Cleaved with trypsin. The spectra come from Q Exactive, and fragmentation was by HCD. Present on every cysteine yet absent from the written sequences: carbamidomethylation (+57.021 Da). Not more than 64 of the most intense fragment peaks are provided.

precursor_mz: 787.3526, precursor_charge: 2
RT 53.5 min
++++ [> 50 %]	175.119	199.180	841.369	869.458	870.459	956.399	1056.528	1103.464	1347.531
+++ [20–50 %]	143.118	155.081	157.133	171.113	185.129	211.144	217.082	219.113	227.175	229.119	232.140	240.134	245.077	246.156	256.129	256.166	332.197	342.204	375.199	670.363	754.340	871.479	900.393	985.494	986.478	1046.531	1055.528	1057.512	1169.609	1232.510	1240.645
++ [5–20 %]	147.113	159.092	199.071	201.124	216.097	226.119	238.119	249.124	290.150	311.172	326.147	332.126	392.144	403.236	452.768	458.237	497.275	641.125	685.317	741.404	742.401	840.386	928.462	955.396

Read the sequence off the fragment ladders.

The precursor at m/z 787.3526, charge 2+, has a neutral mass of 1572.691 Da.

y series from the C-terminal end, starting value H2O + H+ (19.018):
y1 175.119: +156.101 = R
y2 246.156: +71.037 = A
y3 375.199: +129.043 = E
y? 754.340: +379.141 = residues not identified by this step
y? 841.369: +87.029 = S
y? 956.399: +115.030 = D
y? 1103.464: +147.065 = F
y? 1232.510: +129.046 = E
y? 1347.531: +115.021 = D
Difference between MH+ and the last y ion: 226.17 = a mass that would fit L/I + L/I

In the b series, reading runs from the N-terminus and begins at a proton (1.007):
b2 227.175: +226.168 = a mass that would fit L/I + L/I
b3 342.204: +115.029 = D

These steps get as far as [226.168 Da]DEFDS[379.141 Da]EAR, leaving the gaps open.

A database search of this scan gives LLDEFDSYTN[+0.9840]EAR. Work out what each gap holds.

- LL: calculated 226.168, observed 226.168
- YTN[+0.9840]: calculated 379.138, observed 379.141
Its calculated mass is 1572.694 Da, and the precursor gives 1572.691.

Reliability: confident
Fragment assignments:
- 175.119: y1
- 199.180: a2
- 227.175: b2
- 246.156: y2
- 342.204: b3
- 375.199: y3
- 392.144: DEF internal
- 754.340: y6
- 841.369: y7
- 956.399: y8
- 1103.464: y9
- 1232.510: y10
- 1347.531: y11